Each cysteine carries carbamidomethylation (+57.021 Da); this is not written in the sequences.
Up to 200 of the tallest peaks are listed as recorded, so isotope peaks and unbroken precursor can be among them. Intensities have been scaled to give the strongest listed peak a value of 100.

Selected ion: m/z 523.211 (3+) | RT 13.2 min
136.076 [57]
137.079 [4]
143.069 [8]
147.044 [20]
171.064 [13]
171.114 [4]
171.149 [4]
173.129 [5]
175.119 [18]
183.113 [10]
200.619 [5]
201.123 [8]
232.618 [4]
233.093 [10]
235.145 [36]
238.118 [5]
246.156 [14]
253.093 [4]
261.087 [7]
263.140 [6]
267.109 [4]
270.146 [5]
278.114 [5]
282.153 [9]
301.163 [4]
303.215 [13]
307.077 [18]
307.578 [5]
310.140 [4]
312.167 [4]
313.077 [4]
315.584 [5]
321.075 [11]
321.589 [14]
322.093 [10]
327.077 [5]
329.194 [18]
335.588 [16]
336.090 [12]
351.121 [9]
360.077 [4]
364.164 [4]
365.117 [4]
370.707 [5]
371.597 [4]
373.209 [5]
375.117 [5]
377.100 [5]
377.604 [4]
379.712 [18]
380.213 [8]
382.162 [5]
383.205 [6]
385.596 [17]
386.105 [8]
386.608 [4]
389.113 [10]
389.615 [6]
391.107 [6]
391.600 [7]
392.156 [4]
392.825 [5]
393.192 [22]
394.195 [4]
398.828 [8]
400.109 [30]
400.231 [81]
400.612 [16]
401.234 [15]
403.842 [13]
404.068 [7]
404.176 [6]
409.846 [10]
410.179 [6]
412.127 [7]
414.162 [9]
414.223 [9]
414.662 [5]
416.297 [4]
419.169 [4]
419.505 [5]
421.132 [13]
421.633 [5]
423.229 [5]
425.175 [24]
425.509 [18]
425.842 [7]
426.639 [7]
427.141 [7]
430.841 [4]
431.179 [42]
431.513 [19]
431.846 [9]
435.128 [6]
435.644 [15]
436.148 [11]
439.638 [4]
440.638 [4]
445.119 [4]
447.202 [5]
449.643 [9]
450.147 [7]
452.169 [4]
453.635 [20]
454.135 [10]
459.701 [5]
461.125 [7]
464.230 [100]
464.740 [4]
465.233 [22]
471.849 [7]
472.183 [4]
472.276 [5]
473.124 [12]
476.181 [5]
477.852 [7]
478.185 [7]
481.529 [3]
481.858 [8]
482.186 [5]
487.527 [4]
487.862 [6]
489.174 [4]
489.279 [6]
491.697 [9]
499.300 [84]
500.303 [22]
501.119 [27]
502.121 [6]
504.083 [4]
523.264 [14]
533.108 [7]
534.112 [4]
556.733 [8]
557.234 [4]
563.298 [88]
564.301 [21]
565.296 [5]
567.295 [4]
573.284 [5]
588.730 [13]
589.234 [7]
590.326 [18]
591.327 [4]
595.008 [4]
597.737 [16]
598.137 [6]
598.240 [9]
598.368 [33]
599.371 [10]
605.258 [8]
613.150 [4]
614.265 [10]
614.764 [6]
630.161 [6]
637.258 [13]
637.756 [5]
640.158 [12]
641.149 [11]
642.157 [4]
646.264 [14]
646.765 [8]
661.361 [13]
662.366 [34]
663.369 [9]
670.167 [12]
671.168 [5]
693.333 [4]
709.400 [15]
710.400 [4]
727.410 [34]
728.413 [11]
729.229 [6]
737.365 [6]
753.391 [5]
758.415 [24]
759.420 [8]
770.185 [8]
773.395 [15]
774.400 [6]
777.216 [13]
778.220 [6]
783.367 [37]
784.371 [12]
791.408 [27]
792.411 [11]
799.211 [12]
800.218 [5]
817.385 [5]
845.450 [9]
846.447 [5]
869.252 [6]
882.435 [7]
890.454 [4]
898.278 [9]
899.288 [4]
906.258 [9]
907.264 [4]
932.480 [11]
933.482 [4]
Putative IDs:
* YNPPDHEVVAM[Oxidation]AR and an iron(III) ion in place of three protons (+52.911 Da), position not fixed by the fragments	90%
Precursor neutral mass: 1566.611 Da
Fragment assignments:
ion	m/z
y(4)	464.230
y(5)	563.298
y(5)-CH4SO	499.300
y(4)-CH4SO	400.231
immonium Y	136.076
y(6)	662.366
y(7)-CH4SO	727.410
y(6)-CH4SO	598.368
y(7)	791.408
y(5)-CH4SO 13C	500.303
y(4) 13C	465.233
y(3)	393.192
y(5) 13C	564.301
b(7)^2	453.635
y(1)	175.119
y(3)-CH4SO	329.194
y(4)-CH4SO 13C	401.234
y(7)-H2O	773.395
y(2)	246.156
b(6)	777.216
b(5)	640.158
y(7) 13C	792.411
y(7)-CH4SO 13C	728.413
b(7)^2 13C	454.135
b(6)^2	389.113
y(6)-CH4SO 13C	599.371
y(5)^2	282.153
y(6) 13C	663.369
b(7)	906.258
b(2)-NH3	261.087
y(7)-H2O 13C	774.400
b(6) 13C	778.220
b(6)^2 13C	389.615
b(2)	278.114
y(4)-NH3	447.202
y(4)-CH4SO^2	200.619
y(4)^2	232.618
immonium Y 13C	137.079
y(8)^2	464.740
b(7)-NH3^2	445.119
b(7) 13C	907.264
y(3) 13C	394.195
y(11)^3	430.841

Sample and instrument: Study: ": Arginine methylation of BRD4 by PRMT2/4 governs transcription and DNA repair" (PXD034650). organism=Homo sapiens. Recorded for this sample: strain: HEK293T; material: Myc-BRD4 immunoprecipitate gel band; genotype: overexpression of Myc-BRD4. The protease here was trypsin. These are HCD spectra acquired on Orbitrap Fusion Lumos.